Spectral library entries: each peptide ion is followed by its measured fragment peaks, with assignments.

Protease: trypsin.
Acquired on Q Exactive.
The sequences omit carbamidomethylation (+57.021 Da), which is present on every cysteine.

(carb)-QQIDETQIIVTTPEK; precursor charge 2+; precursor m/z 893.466
101.07[10] = Q immonium
129.10[9] = y1-18
139.89[6]
144.08[9] = a1
147.11[11] = y1
172.07[77] = b1
214.16[7]
227.10[7] = PE internal
245.07[7]
266.08[11]
283.10[32] = b2-17
300.13[90] = b2
351.17[23]
357.18[7]
373.21[100] = y3
396.19[11] = b3-17
413.21[24] = b3
421.22[7]
474.25[32] = y4
575.30[43] = y5
587.27[22]
674.37[46] = y6
700.35[8]
787.46[36] = y7
798.92[8] = y14-18^2
900.54[12] = y8
982.42[8]
999.49[8]
1028.60[12] = y9
1129.64[13] = y10
1373.72[53] = y12
1486.80[12] = y13
1487.80[21] = y13+i
ID confidence: 0.85

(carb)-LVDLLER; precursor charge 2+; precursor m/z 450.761
115.09[8]
120.08[7]
129.10[71] = a1
130.09[5]
147.11[4]
157.10[54] = b1
158.09[2] = y1-17
175.12[24] = y1
185.16[27]
187.11[2] = VD-28 internal
201.12[4] = DL-28 internal
211.14[8]
213.16[4]
215.10[1] = VD internal
229.12[6] = DL internal
243.13[2] = LE internal
256.17[4] = b2
269.12[2]
287.13[7] = y2-17
304.16[10] = y2
328.19[10] = VDL internal
342.20[2] = DLL internal
353.22[1]
357.25[4]
371.19[4] = b3
400.22[5] = y3-17
417.25[18] = y3
468.84[6]
530.33[43] = y4
562.32[1]
627.35[3] = y5-18
628.33[2] = y5-17
645.36[100] = y5
737.33[1]
744.43[54] = y6
ID confidence: 0.90